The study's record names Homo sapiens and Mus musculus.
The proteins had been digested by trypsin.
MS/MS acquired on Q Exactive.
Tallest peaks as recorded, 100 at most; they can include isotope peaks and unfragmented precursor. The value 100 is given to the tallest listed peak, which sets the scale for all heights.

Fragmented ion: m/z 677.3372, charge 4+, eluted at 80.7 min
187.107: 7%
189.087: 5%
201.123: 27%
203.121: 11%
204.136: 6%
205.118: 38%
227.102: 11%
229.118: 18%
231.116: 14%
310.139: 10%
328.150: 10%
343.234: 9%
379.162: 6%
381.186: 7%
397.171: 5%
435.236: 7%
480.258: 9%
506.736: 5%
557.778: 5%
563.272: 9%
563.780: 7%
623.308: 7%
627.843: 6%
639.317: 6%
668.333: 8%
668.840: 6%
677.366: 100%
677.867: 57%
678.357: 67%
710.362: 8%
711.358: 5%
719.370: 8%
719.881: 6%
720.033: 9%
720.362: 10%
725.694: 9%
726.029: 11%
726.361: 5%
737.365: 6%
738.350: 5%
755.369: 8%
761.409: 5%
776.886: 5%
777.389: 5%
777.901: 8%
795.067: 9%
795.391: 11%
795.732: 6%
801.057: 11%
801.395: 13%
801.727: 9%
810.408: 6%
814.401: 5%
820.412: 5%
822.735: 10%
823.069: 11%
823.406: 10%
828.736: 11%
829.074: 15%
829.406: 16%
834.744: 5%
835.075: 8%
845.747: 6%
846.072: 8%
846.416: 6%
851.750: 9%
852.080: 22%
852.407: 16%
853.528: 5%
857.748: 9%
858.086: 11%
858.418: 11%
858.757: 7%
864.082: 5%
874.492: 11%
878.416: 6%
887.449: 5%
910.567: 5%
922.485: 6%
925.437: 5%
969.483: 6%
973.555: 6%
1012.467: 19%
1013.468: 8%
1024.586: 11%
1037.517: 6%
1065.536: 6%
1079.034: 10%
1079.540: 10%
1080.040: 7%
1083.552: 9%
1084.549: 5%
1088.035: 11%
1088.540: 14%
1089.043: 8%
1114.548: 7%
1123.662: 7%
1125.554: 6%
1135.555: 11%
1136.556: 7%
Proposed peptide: EVEHFLKAEPEKN[Deamidated]GEVVHTPETSV
How sure: 75%
Lower-ranked matches: none close
What each peak is:
  205.12 y2
  229.12 b2
  755.37 b6
  1083.55 b9
  719.37 b12²⁺
  776.89 b13²⁺
  1037.52 b18²⁺
  1088.04 b19²⁺
  725.69 b19³⁺
  801.06 b21³⁺
  834.74 b22³⁺
  187.11 y2-H2O
  737.37 b6-H2O
  1065.54 b9-H2O
  710.36 b12-H2O²⁺
  1079.03 b19-H2O²⁺
  201.12 a2
  310.14 int. TPE-H2O
  328.15 int. TPE
  435.24 int. VHTP
  726.03 b19³⁺ 13C
  726.36 b19³⁺ 13C2
  777.39 b13²⁺ 13C
  801.40 b21³⁺ 13C
  801.73 b21³⁺ 13C2
  835.08 b22³⁺ 13C
  1079.54 b19-H2O²⁺ 13C
  1080.04 b19-H2O²⁺ 13C2
  1084.55 b9 13C
  1088.54 b19²⁺ 13C
  1089.04 b19²⁺ 13C2